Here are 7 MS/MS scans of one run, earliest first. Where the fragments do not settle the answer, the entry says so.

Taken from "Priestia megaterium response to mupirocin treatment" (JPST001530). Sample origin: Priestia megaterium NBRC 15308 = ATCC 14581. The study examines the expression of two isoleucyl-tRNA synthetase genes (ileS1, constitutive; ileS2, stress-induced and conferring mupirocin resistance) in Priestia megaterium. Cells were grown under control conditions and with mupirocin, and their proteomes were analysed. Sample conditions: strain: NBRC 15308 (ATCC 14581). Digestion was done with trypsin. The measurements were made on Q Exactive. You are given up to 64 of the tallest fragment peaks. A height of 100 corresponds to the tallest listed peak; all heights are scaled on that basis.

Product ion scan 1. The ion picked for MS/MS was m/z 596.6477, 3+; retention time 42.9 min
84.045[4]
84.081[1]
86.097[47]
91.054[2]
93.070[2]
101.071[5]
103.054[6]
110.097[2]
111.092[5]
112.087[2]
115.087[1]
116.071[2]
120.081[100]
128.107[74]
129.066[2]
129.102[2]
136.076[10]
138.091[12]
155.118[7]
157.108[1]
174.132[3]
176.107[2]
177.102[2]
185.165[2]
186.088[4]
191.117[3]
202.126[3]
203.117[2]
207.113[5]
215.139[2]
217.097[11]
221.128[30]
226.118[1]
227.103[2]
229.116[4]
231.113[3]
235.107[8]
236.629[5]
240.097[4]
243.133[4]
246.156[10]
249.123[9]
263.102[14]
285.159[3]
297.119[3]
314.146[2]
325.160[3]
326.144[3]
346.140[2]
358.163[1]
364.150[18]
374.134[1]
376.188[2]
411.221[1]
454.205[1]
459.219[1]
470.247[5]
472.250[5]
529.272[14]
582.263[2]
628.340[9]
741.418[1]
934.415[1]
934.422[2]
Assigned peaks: 246.156: y2 | 472.250: y4 | 236.629: y4(2+) | 529.272: y5 | 628.340: y6 | 741.418: y7 | 235.107: b2 | 934.422: b8 | 157.108: y1-18 | 217.097: b2-18 | 207.113: a2 | 84.045: immonium E-18 | 84.081: immonium K-17 | 86.097: immonium L/I | 101.071: immonium Q | 112.087: immonium R-17 | 136.076: immonium Y
Assignment: YANDKQVDIIVGPEAR
How sure: fairly high, 90%
Theoretical neutral mass: 1786.9214 Da
Explained intensity: 28%
Order not fixed by the main ion series: Y1-A2, N3-D8, P13-E14, A15-R16

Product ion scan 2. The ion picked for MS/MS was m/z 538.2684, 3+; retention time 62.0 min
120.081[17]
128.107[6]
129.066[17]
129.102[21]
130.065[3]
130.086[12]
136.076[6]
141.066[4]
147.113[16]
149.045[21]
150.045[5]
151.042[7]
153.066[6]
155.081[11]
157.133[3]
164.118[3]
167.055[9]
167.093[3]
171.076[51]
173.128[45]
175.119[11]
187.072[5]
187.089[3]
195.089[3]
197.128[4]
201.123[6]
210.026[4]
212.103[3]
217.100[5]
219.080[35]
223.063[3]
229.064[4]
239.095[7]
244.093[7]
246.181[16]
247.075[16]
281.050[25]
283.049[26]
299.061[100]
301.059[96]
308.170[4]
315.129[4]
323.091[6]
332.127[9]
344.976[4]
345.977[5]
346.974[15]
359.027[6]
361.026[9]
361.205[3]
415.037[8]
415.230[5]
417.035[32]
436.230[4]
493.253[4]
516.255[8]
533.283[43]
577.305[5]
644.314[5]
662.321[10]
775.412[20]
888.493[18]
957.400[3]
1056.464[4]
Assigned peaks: 175.119: y1 | 436.230: y3 | 533.283: y4 | 662.321: y5 | 775.412: y6 | 888.493: y7 | 247.075: b2 | 516.255: y4-17 | 644.314: y5-18 | 229.064: b2-18 | 219.080: a2 | 308.170: int GHL | 120.081: immonium F
Assignment: DMVANGHLIEPFNR
How sure: high, 99%
Theoretical neutral mass: 1611.7828 Da
Explained intensity: 22%
Order not fixed by the main ion series: D1-M2, V3-H7, F12-N13

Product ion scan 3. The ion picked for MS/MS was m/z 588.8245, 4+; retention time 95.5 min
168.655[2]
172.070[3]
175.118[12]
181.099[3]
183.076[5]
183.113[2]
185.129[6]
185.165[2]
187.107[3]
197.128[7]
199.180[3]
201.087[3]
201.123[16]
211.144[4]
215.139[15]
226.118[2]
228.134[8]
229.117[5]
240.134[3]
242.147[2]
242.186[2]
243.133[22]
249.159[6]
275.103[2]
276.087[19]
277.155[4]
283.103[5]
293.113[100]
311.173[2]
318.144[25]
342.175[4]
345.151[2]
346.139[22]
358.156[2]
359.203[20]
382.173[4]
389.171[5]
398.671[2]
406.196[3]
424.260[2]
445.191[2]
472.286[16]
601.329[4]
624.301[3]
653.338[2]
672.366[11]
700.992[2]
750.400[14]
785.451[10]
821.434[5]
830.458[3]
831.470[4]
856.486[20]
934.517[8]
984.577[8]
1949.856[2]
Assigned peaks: 175.118: y1 | 359.203: y3 | 472.286: y4 | 601.329: y5 | 672.366: y6 | 785.451: y7 | 856.486: y8 | 984.577: y9 | 228.134: b3 | 342.175: y3-17 | 624.301: b7-17 | 445.191: int SVEE
Assignment: AGVIEGNVASVEEIKALAELPSR
How sure: fairly high, 90%
Theoretical neutral mass: 2351.2696 Da
Explained intensity: 25%
Order not fixed by the main ion series: A1-V3, I4-I14, P21-S22

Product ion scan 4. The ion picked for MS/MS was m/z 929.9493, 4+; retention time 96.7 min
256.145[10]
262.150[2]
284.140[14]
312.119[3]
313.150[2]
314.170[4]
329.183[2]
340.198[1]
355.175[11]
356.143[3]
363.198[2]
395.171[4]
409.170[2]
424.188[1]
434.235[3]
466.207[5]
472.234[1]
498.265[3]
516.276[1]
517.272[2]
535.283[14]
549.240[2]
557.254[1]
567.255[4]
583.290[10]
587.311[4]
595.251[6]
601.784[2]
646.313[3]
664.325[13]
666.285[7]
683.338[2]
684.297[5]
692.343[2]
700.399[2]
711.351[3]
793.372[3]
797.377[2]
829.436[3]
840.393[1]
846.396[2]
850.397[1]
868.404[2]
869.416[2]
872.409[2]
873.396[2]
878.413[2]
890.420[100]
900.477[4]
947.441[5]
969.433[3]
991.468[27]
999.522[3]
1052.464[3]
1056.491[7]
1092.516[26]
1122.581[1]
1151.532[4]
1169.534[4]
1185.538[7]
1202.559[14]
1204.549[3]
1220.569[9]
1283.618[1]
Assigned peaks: 262.150: y2 | 363.198: y3 | 434.235: y4 | 535.283: y5 | 664.325: y6 | 793.372: y7 | 890.420: y8 | 991.468: y9 | 1092.516: y10 | 1220.569: y11 | 684.297: b6 | 797.377: b7 | 517.272: y5-18 | 646.313: y6-18 | 872.409: y8-18 | 873.396: y8-17 | 1202.559: y11-18 | 601.784: y11-18(2+) | 312.119: b3-18 | 409.170: b4-18 | 595.251: b5-18 | 666.285: b6-18 | 256.145: int PW-28 | 284.140: int PW | 314.170: int AIE | 329.183: int VQT | 355.175: int PWA | 356.143: int PEE | 583.290: int PWALD
Assignment: EAEPWALDQEETVKQTASAIEAVQTTPEETATSR
How sure: fairly high, 90%
Theoretical neutral mass: 3715.7701 Da
Explained intensity: 76%
Order not fixed by the main ion series: E1-A6, D8-V23, S33-R34

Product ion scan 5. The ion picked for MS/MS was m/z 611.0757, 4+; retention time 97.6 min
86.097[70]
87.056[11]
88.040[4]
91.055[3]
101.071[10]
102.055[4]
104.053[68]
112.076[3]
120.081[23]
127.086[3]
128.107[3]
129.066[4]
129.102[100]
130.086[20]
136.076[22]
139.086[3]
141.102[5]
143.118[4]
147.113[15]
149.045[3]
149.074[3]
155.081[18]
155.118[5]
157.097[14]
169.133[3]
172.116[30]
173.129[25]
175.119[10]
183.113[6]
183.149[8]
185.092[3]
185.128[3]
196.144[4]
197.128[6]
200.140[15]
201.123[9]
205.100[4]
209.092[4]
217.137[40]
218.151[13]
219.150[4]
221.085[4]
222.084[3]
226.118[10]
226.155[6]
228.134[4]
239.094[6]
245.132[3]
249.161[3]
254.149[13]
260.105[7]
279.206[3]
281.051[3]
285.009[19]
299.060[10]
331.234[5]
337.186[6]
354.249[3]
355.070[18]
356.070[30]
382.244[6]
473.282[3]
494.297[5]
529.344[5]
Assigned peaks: 147.113: y1 | 218.151: y2 | 331.234: y3 | 494.297: y4 | 245.132: b2 | 129.102: y1-18 | 130.086: y1-17 | 200.140: y2-18 | 201.123: y2-17 | 217.137: a2 | 254.149: int PGV | 382.244: int KPGV | 86.097: immonium L/I | 88.040: immonium D | 101.071: immonium Q | 102.055: immonium E | 104.053: immonium M | 120.081: immonium F | 136.076: immonium Y
Assignment: MIKPGVTTMQIDKFVEEYLAK
How sure: fairly high, 90%
Theoretical neutral mass: 2440.2746 Da
Explained intensity: 57%
Order not fixed by the main ion series: M1-I2, K3-E17

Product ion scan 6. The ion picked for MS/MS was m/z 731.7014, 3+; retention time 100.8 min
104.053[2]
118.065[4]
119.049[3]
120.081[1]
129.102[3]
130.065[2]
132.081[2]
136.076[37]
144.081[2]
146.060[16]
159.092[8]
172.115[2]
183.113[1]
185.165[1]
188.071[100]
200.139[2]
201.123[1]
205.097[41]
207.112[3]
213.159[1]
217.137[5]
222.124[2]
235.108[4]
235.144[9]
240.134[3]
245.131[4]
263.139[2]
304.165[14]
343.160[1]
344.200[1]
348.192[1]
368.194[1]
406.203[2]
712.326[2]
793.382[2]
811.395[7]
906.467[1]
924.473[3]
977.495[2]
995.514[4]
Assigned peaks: 406.203: y4 | 104.053: immonium M
Assignment: KDEVIMVGDNLMTDILGSSR
How sure: low, 60%

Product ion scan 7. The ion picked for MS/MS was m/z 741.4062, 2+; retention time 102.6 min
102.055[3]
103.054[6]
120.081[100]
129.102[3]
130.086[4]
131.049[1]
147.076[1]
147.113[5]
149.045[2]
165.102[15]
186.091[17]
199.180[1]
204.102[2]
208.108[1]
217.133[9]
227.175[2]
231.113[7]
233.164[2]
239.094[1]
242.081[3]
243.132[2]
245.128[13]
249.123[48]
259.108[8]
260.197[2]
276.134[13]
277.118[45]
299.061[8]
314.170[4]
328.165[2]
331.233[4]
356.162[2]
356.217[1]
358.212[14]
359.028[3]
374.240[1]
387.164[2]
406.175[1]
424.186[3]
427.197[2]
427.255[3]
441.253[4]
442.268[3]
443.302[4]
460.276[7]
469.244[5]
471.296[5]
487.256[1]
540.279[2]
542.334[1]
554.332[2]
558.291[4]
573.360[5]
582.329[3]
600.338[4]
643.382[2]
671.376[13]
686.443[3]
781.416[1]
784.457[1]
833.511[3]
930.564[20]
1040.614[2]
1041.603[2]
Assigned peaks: 147.113: y1 | 260.197: y2 | 331.233: y3 | 460.276: y4 | 573.360: y5 | 686.443: y6 | 833.511: y7 | 930.564: y8 | 277.118: b2 | 424.186: b3 | 129.102: y1-18 | 130.086: y1-17 | 442.268: y4-18 | 1040.614: y9-18 | 1041.603: y9-17 | 259.108: b2-18 | 406.175: b3-18 | 249.123: a2 | 199.180: int LI-28 | 217.133: int PF-28 | 227.175: int LI | 243.132: int IE | 245.128: int PF | 276.134: int FQ | 314.170: int IEA | 356.217: int LIE | 358.212: int PFL | 374.240: int FLI | 427.255: int LIEA | 471.296: int PFLI | 600.338: int PFLIE | 671.376: int PFLIEA | 102.055: immonium E | 120.081: immonium F
Assignment: FEFQPFLIEAIK
How sure: high, 99%
Theoretical neutral mass: 1480.7966 Da
Explained intensity: 77%
Order not fixed by the main ion series: F1-E2